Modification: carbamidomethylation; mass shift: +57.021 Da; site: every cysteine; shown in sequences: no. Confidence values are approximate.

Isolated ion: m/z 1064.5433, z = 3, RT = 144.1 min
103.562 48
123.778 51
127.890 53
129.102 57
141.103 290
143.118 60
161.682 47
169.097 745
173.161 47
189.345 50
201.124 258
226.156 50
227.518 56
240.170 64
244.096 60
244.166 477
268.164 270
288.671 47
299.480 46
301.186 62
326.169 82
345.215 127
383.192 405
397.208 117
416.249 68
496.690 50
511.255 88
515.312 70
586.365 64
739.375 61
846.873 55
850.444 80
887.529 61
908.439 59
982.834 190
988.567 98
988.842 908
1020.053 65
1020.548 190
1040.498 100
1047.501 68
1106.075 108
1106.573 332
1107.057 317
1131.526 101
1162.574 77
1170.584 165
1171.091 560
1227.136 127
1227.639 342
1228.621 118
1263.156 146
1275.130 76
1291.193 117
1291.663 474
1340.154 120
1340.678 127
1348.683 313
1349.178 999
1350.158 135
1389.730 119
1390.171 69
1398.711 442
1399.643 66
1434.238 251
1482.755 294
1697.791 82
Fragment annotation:
| m/z | ion |
|---|---|
| 129.102 | y1-H2O |
| 201.124 | a2 |
| 226.156 | y2-H2O |
| 244.166 | y2 |
| 326.169 | b3 |
| 345.215 | y3 |
| 397.208 | b4 |
| 416.249 | y4 |
| 515.312 | y5 |
| 586.365 | y6 |
| 1020.548 | y18(2+) |
| 1106.573 | y20(2+) |
| 1162.574 | y21-NH3(2+) |
| 1171.091 | y21(2+) |
| 1227.639 | y22(2+) |
| 1263.156 | y23(2+) |
| 1291.663 | y24(2+) |
| 1340.154 | y25-NH3(2+) |
| 1348.683 | y25(2+) |
| 1389.730 | y26-NH3(2+) |
Best match: DIPAVNGAIEGDQ[Deamidated]IVYRDYTDISVAVATPK (moderate, 80%) or something else (very low, 20%)
Measured neutral mass: 3190.608 Da

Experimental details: Organism of origin: Saccharomyces cerevisiae. Experimental condition: material: mitochondria. Digestion protease: trypsin. Tandem mass spectra were obtained on Orbitrap Exploris 480.